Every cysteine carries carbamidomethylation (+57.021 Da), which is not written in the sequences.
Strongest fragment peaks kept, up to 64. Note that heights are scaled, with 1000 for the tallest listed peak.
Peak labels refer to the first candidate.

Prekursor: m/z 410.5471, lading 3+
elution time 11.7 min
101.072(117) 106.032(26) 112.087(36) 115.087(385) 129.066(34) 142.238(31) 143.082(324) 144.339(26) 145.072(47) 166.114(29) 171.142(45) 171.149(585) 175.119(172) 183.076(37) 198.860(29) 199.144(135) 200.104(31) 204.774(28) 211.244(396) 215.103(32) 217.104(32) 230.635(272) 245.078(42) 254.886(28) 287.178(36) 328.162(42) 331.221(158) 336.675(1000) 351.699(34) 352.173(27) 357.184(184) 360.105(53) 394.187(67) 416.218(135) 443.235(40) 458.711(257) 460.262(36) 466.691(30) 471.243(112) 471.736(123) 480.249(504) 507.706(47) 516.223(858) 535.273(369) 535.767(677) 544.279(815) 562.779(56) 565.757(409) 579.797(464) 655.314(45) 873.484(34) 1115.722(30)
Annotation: 544.279: y8++, 535.767: y8-NH3++, 480.249: y7++, 579.797: y9++, 115.087: a2, 535.273: y8-H2O++, 143.082: b2, 230.635: y3++, 175.119: y1, 331.221: y2, 416.218: y6++, 471.736: y7-NH3++, 101.072: Q immonium, 471.243: y7-H2O++, 328.162: AQQ internal, 443.235: y3-NH3, 287.178: y4++, 460.262: y3, 112.087: R-NH3 immonium, 351.699: y5++, 200.104: AQ internal, 166.114: y2++
Proposed peptide: AAQQEELERR [firm]
Monoisotopic mass: 1228.6160 Da | Error: +2.8 ppm | Cleavages seen: 9 of 9 | Measured neutral mass: 1228.619 Da

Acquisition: Organism: Homo sapiens. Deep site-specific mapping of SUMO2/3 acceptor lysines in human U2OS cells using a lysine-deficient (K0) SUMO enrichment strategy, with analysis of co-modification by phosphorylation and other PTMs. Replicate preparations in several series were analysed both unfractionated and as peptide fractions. The sample: strain: U2OS; material: cells; method: Q Exactive HF; fraction: F0. Enzymatic digestion was performed using trypsin. Fragmented by HCD.